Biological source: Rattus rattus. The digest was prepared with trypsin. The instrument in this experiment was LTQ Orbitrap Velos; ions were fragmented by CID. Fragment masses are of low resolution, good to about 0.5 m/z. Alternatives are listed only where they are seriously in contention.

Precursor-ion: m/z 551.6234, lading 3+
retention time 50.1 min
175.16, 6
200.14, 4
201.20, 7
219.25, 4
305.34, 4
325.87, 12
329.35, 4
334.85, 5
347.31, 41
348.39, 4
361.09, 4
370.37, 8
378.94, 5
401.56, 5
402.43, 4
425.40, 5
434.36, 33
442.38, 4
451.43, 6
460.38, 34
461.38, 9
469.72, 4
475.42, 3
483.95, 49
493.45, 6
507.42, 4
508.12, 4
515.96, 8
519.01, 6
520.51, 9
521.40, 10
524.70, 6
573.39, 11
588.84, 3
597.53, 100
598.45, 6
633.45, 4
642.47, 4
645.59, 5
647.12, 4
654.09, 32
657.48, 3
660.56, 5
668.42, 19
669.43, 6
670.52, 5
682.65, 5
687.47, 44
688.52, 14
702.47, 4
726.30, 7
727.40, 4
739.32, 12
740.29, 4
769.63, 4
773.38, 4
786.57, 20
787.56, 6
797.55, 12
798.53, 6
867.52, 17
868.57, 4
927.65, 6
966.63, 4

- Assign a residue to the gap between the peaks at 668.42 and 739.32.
  Gap of 70.90 observed, consistent with residue mass 71.04 for alanine (A).

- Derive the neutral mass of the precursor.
  1651.848 Da, found by subtracting 1.00728 from the m/z and multiplying the difference by 3.

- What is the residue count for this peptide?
  12 amino acid residues.

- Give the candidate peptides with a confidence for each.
  [iTRAQ8plex]-SEM[Oxidation]AQVNLLGDR
Probability correct: 0.99

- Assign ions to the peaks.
  b8++ (597.53) | b6++ (483.95) | y6 (687.47) | y3 (347.31) | y4 (460.38) | b5++ (434.36) | b9++ (654.09) | y7 (786.57) | b3 (668.42) | b5 (867.52) | y6 iso1 (688.52) | b4 (739.32) | y5 (573.39) | b2 (521.40) | y4 iso1 (461.38) | b4++ (370.37) | y7 iso1 (787.56) | y1 (175.16) | b6 (966.63) | b5 iso1 (868.57) | b4 iso1 (740.29) | y4-H2O (442.38)

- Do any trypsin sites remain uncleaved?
  No site was missed.

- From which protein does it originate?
  Peptide-N(4)-(N-acetyl-beta-glucosaminyl)asparagine amidase (Ngly1, Q5XI55, Rattus norvegicus), residues 584 to 595.

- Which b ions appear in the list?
  b2, b3, b4, b5, b6, b8 and b9.